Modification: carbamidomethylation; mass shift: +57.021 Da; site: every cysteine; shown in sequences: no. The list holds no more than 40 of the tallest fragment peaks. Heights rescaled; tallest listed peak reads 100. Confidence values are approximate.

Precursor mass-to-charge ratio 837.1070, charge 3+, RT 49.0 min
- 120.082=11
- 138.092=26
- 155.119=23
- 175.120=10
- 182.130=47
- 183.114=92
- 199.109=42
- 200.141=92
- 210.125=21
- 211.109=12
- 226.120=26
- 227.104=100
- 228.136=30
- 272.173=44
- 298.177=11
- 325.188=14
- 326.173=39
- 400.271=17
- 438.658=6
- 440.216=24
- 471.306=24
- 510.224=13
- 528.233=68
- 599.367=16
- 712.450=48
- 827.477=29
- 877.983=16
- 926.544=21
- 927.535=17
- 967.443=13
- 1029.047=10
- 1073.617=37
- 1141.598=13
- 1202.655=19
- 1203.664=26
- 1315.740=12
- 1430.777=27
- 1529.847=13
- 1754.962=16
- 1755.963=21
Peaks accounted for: 175.12 y1 | 272.17 y2 | 400.27 y3 | 471.31 y4 | 599.37 y5 | 712.45 y6 | 827.48 y7 | 926.54 y8 | 1073.62 y9 | 1202.66 y10 | 1315.74 y11 | 1430.78 y12 | 1529.85 y13 | 1754.96 y15 | 877.98 y15++ | 1141.60 y20++ | 228.14 b2 | 325.19 b3 | 210.13 b2-H2O | 211.11 b2-NH3 | 200.14 a2 | 199.11 int PE-CO | 226.12 int PQ | 227.10 int PE | 326.17 int VPE | 440.22 int DPQV | 528.23 int PEVSD | 120.08 Imm-F | 1203.66 y10 isotope | 1755.96 y15 isotope
Interpretation: QVPEVSDPQVDLEFVDLQAKPR
Confidence in the match: confident
Molecular formula: C111H177N29O37
Calculated monoisotopic mass: 2508.2860 Da
Matched intensity: 77%
Bonds covered: 16 of 21
Protein's organism: Homo sapiens
Precursor neutral mass: 2508.299 Da

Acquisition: The sample analysed here came from Homo sapiens. Which fragmentation method? HCD.